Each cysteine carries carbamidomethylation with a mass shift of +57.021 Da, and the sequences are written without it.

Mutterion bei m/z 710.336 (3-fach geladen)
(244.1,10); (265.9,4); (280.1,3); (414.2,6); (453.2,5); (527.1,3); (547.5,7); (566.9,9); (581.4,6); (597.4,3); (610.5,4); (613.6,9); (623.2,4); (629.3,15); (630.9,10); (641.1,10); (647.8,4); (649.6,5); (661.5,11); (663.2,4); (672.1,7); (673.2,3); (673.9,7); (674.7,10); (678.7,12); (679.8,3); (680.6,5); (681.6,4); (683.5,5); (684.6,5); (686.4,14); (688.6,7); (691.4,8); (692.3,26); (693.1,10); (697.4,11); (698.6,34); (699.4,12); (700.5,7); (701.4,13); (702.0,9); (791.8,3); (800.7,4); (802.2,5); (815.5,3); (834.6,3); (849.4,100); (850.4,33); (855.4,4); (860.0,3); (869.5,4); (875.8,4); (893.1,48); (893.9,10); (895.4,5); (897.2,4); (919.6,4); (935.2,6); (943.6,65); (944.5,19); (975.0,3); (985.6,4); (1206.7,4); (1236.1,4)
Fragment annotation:
- b2, 244.1
- y17+++ or b11++, 566.9
- y13++ or y19+++, 629.3
- y14++, 678.7
- y17++, 849.4
- b8-NH3, 855.4
- y18++, 893.1
- y19++, 943.6
Best candidate: NETSPEDVGGM[+15.9949]HAASGILTAR, probability 90%
Formula: C86H141N27O34S
Monoisotopic mass: 2127.9855 Da
Cleavages seen: 4 of 20
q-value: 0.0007
From protein: Pyruvate, phosphate dikinase (KP509_21G000900, A0A8T2S8S2)
Residues: 513-533
Precursor neutral mass: 2127.986 Da

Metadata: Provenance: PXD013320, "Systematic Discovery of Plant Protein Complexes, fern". The biological source of the sample is Ceratopteris richardii. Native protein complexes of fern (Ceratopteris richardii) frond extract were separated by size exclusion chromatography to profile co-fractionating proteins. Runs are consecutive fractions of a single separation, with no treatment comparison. Recorded for this sample: run type: fraction series; material: frond extract; extract: native extract, size exclusion chromatography. enzyme=trypsin. Spectrometer: Orbitrap Fusion. Low-resolution MS/MS; allow 0.5 m/z on fragment masses.